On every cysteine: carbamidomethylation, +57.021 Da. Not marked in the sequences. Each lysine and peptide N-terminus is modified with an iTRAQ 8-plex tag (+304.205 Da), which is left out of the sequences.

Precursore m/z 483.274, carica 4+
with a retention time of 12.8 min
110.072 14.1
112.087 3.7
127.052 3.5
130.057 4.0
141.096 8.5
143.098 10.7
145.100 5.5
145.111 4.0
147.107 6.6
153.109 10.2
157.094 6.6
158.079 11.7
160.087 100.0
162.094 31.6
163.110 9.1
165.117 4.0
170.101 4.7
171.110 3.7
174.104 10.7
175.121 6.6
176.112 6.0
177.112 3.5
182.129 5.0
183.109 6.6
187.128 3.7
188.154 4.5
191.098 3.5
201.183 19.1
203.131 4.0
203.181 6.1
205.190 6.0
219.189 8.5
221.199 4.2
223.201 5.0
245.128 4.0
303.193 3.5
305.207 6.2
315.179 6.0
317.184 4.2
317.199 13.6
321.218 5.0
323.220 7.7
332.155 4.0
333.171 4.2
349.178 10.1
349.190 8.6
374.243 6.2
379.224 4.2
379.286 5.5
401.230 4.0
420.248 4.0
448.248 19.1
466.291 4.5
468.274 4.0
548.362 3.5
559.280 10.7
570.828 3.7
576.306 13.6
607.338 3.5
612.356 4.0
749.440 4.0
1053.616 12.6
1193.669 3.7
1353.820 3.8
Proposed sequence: SGKGDSTLQVSSR, probability 0.99
Mods: only the fixed ones
Molecular formula: C66[13C]14H140N24[15N]2O28
Monoisotopic mass: 1929.0741 Da
Share of listed intensity explained: 17%
Taxon: Mus musculus
Ion assignments: y1 = 175.12; y3 = 349.18; y4 = 448.25; y5 = 576.31; b5 = 1053.62; b6^2 = 570.83; y2-NH3 = 245.13; y3-NH3 = 332.16; y5-NH3 = 559.28; b7-H2O^2 = 612.36; imm. R-NH3 = 112.09

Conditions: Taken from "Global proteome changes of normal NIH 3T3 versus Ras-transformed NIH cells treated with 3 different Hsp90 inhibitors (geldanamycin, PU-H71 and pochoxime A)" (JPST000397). Sample species: Mus musculus. Recorded for this sample: material: cultured fibroblast cells; time: 24 h treatment; medium: DMEM with 10% fetal bovine serum; mixed in run: normal NIH-3T3 and Ras-transformed NIH-3T3 cells treated with vehicle (DMSO), geldanamycin, PU-H71 or pochoxime A. The digest was prepared with trypsin. Instrument of acquisition: TripleTOF 5600.